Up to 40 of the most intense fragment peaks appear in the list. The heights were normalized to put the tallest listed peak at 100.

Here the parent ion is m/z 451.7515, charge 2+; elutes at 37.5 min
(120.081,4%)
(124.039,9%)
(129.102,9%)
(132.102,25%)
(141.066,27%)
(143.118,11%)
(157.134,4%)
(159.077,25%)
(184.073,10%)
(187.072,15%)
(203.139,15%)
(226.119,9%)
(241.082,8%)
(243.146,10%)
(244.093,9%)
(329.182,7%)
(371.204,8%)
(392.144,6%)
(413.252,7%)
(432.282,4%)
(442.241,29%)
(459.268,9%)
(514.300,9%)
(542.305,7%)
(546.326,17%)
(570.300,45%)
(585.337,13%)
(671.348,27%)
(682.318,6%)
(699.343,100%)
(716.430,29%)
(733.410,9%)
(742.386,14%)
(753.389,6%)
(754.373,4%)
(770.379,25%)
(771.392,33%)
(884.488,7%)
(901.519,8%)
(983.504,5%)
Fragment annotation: 132.102 [y1]; 159.077 [a2]; 187.072 [b2]; 203.139 [y2]; 244.093 [b3]; 413.252 [int GLNK]; 432.282 [y4]; 546.326 [y5]; 716.430 [y7]; 753.389 [b8-H2O]; 754.373 [b8-NH3]
Top candidate: GEGLNKTAI
Probability: 99%
Runners-up: none
Modifications: none | Formula: C38H67N11O14 | Intensity explained: 25% | Bonds covered: 6 of 8 | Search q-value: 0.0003 | Measured neutral mass: 901.488 Da

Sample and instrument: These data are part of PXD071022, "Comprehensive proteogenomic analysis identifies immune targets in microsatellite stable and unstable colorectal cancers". Organism: Homo sapiens. Sample conditions: material: primary tumor tissue (large intestine); clinical group: colorectal adenocarcinoma; extract: HLA class I peptides (W6/32 immunoprecipitation). Data were acquired on peptides that had not been treated with a protease. What were the spectra measured on? Orbitrap Ascend.